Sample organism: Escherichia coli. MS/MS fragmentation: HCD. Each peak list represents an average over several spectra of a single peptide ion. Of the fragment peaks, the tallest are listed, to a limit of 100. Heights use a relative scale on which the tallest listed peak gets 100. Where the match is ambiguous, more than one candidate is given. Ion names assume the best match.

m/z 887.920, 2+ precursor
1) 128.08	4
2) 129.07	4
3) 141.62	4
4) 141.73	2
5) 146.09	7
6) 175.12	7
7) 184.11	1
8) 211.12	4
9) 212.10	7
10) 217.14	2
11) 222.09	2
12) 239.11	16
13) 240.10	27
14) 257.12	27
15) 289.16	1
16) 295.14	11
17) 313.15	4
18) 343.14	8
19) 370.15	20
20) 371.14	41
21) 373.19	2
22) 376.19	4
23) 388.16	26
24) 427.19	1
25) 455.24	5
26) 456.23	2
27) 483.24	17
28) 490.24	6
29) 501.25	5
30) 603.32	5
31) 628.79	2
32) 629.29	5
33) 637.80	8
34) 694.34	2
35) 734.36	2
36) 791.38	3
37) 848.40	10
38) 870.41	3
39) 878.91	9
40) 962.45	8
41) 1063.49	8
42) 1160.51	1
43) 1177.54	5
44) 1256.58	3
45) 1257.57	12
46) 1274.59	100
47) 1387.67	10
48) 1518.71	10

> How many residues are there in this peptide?
Residues: 16.

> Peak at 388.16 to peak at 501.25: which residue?
The separation is 113.09, consistent with leucine or isoleucine (L/I) at residue mass 113.08.

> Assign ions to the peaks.
1274.59 -> y12; 371.14 -> b3-NH3; 240.10 -> b2-NH3; 257.12 -> b2; 388.16 -> b3; 370.15 -> b3-H2O; 483.24 -> b4-H2O; 239.11 -> b2-H2O; 1257.57 -> y12-NH3; 295.14 -> internal-PNT-H2O; 1518.71 -> y14; 1387.67 -> y13; 848.40 -> y8; 878.91 -> precursor-H2O 2+; 962.45 -> y9; 637.80 -> y12 2+; 1063.49 -> y10; 175.12 -> y1; 212.10 -> internal-PN; 490.24 -> y4; 1177.54 -> y11; 501.25 -> b4; 629.29 -> y12-NH3 2+; 603.32 -> y5; 376.19 -> y3; 313.15 -> internal-PNT; 1256.58 -> y12-H2O; 791.38 -> y7; 456.23 -> internal-MLPN; 628.79 -> y12-H2O 2+; 373.19 -> internal-QML; 694.34 -> y13 2+; 734.36 -> y6; 289.16 -> y2; 427.19 -> internal-PNTN; 184.11 -> internal-PN-CO; 1160.51 -> y11-NH3

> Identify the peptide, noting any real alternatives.
1. QQMLPNTNGGMLNSNR | 0.99

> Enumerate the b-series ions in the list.
b2, b3 and b4.

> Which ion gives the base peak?
That's y12 at m/z 1274.59, in other words the last 12 residues (PNTNGGMLNSNR), charge 1+.